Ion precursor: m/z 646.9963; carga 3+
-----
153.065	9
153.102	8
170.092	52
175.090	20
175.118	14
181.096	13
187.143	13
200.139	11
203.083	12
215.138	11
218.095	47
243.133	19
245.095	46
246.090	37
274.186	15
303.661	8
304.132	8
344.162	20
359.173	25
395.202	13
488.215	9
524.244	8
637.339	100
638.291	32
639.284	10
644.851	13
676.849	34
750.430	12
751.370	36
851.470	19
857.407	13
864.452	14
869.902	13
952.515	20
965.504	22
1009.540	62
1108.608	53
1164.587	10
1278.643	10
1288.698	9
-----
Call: NMIEVPM(+15.99)VGTTIPHEVR
Confidence: 0.99
Modified residues: oxidation on M7
Chemical formula: C83H139N23O26S2
Calculated mass: 1937.9703 Da
Precursor error: -1.7 ppm
Matched intensity: 65%
Backbone bonds with an ion: 12 of 16
From protein: Small ribosomal subunit protein uS5 (rpsE, P59125)
Taxon: Streptococcus mutans
Peak annotations: 175.12 is y1, 274.19 is y2, 637.34 is y5, 750.43 is y6, 851.47 is y7, 952.52 is y8, 1009.54 is y9, 1108.61 is y10, 676.85 is y12^2, 246.09 is b2, 359.17 is b3, 488.22 is b4, 1288.70 is y12-CH4SO, 644.85 is y12-CH4SO^2, 218.10 is a2, 187.14 is int TI-CO, 215.14 is int TI, 243.13 is int IE, 245.10 is int PM(+15.99), 304.13 is int M(+15.99)VG, 344.16 is int VPM(+15.99)

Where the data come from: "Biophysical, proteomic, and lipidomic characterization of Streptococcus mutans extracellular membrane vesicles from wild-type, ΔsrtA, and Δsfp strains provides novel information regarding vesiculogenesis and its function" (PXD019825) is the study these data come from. Source organism: Streptococcus mutans serotype C. Recorded for this sample: material: cytoplasmic membrane; medium: Terleckyj defined medium; genotype: wild type. The sample was digested using trypsin. Analysis was carried out on Q Exactive HF.